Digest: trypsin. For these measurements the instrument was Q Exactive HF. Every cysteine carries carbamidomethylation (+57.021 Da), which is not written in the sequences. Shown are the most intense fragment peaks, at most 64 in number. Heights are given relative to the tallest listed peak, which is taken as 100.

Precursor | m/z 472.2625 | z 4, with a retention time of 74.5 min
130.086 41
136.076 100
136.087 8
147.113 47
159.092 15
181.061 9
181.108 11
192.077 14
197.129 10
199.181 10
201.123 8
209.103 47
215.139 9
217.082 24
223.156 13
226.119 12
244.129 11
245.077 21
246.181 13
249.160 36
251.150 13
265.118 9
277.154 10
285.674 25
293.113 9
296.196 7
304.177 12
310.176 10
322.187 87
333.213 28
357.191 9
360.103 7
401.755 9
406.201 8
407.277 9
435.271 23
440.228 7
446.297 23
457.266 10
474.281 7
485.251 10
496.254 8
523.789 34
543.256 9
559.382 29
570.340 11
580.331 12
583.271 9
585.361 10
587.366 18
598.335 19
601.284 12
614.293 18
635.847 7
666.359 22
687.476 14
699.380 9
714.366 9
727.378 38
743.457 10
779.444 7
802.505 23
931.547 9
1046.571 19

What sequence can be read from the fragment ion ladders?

The precursor at m/z 472.2625, charge 4+, has a neutral mass of 1885.021 Da.

The y series is read from the C-terminus and starts from water plus a proton (19.018):
y1 147.113: +128.095 = K
y2 246.181: +99.068 = V
y3 333.213: +87.032 = S
y4 446.297: +113.084 = L/I
y5 559.382: +113.085 = L/I
y6 687.476: +128.094 = K
y7 802.505: +115.029 = D
y8 931.547: +129.042 = E
y9 1046.571: +115.024 = D
Taking the last y ion from MH+ leaves 839.46 = a gap, not read here

b series, N-terminal residue first, counted from a proton (1.007):
b(n) 322.187: +321.180 = a gap, not read here
b(n) 435.271: +113.084 = L/I
b(n) 598.335: +163.064 = Y
b(n) 727.378: +129.043 = E

From b 727.378, y 1046.571 and the neutral mass: 113.09 = L/I

Sequence with mass gaps: (321.180 Da)LYELDEDKLLSVK. Mass does not tell L from I, so L stands for either.

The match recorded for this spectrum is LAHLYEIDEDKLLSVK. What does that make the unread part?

LAH weighs 321.180, for the gap of 321.180.
The peptide's calculated mass is 1885.020 Da.

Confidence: 99%
Fragment annotation:
  136.08 immonium Y
  322.19 b3
  147.11 y1
  209.10 int. AH
  130.09 y1-NH3
  727.38 b6
  249.16 int. LY-CO
  523.79 y9 2+
  559.38 y5
  333.21 y3
  217.08 int. DE-CO
  446.30 y4
  435.27 b4
  802.51 y7
  245.08 int. DE
  598.34 b5
  1046.57 y9
  687.48 y6
  251.15 int. HL
  246.18 y2
  223.16 int. HL-CO
  304.18 b3-H2O
  580.33 y10 2+
  244.13 int. DK
  570.34 a5
  181.11 int. AH-CO
  485.25 int. AHLY
  277.15 int. LY
  931.55 y8
  215.14 y4-NH3 2+
  407.28 a4
  293.11 int. YE
  401.76 y7 2+
  265.12 int. YE-CO
  699.38 a6
  543.26 int. HLYE
  201.12 int. LS
  406.20 int. LYE
  360.10 int. DED
  635.85 y11-H2O 2+